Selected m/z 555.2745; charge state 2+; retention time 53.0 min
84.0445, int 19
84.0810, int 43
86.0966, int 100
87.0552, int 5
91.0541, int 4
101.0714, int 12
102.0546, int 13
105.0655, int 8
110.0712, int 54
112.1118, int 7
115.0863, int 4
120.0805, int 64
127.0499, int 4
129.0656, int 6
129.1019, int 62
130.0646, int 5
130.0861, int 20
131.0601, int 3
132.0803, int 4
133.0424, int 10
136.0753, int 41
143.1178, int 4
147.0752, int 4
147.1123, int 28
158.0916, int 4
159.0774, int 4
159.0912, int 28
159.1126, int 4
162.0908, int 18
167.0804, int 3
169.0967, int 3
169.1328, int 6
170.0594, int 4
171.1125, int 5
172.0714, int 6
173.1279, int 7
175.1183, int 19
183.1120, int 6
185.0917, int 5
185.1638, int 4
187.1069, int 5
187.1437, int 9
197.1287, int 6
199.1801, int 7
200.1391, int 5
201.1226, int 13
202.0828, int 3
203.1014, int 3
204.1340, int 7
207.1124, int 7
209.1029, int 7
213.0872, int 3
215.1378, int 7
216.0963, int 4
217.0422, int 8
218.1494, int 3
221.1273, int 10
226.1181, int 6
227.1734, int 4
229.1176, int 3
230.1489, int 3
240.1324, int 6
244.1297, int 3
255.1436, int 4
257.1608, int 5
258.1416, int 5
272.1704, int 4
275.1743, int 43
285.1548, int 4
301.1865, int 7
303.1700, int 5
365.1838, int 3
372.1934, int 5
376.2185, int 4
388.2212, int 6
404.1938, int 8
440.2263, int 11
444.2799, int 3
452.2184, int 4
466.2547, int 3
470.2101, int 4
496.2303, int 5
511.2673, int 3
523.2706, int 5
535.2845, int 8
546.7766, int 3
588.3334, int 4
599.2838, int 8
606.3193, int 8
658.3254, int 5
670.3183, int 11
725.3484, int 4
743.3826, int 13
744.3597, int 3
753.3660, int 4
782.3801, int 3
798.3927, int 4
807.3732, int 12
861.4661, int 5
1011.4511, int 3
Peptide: (+26)-LYHAFSAM(ox)K (85%); or none of these (15%)
Theoretical neutral mass: 1108.5376 Da; Bonds covered: 6 of 8; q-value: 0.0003; From protein: Plasma protease C1 inhibitor (SERPING1, P05155); Taxon: Homo sapiens; Observed mass: 1108.534 Da; Residues whose order the peaks leave open: L1-Y2, A7-M8
Labelled peaks: [(147.11, "y1"), (365.18, "y3"), (452.22, "y4"), (599.28, "y5"), (670.32, "y6"), (807.37, "y7"), (404.19, "y7++"), (303.17, "b2"), (440.23, "b3"), (511.27, "b4"), (658.33, "b5"), (129.10, "y1-H2O"), (130.09, "y1-NH3"), (230.15, "y2-CH4SO"), (301.19, "y3-CH4SO"), (535.28, "y5-CH4SO"), (606.32, "y6-CH4SO"), (743.38, "y7-CH4SO"), (372.19, "y7-CH4SO++"), (285.15, "b2-H2O"), (798.39, "b7-H2O"), (112.11, "a1"), (275.17, "a2"), (159.08, "internal SA"), (209.10, "internal HA"), (84.08, "imm K-NH3"), (86.10, "imm L/I"), (110.07, "imm H"), (120.08, "imm F"), (136.08, "imm Y")]

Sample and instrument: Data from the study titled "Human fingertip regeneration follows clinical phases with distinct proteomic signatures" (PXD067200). Taxonomy: Homo sapiens. Wound fluid proteins separated by gel; gel regions excised, reduced, alkylated, in-gel trypsin digested; retention time peptide standards spiked; nano-LC with trap column, 90 min gradient; Q Exactive HF data-dependent acquisition, label-free. Sample conditions: material: wound fluid; clinical group: fingertip amputation wound; treatment: silicone finger cap. Enzyme: trypsin. Note that the instrument was Q Exactive HF.